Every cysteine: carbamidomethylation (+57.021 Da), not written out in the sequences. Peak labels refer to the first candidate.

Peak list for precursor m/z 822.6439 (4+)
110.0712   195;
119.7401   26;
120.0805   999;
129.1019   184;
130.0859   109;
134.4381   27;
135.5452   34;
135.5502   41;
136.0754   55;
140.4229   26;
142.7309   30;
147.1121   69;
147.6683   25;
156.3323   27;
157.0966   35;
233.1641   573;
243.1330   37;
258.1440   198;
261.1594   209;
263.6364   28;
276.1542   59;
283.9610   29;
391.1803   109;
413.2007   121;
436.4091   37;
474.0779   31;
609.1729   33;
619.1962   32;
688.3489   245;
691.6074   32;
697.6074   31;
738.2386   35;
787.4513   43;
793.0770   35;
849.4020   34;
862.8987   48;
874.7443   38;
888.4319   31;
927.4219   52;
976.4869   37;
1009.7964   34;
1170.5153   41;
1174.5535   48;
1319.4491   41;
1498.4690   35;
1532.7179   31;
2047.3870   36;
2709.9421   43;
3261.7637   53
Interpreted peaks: 147.1121 is y1; 276.1542 is y2; 391.1803 is y3; 688.3489 is y6; 888.4319 is y8; 1174.5535 is y11; 1009.7964 is y27+++; 261.1594 is b2; 129.1019 is y1-H2O; 130.0859 is y1-NH3; 258.1440 is y2-H2O; 233.1641 is a2; 243.1330 is internal-LE; 413.2007 is internal-PSID; 110.0712 is imm(H); 120.0805 is imm(F); 136.0754 is imm(Y)
Sequence: FLENYDAIRVTHETSAHEGQTEAPSIDEK (90%)
Modifications: none | Precursor error: +2.6 ppm | Intensity explained: 74% | Cleavages seen: 7 of 28 | Neutral mass: 3286.546 Da

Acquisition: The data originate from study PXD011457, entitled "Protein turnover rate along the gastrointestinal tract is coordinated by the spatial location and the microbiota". organism=Mus musculus. The sample: fraction: SAX fraction pH 3. The peptides come from proteins digested with trypsin. Peptide fragmentation: HCD.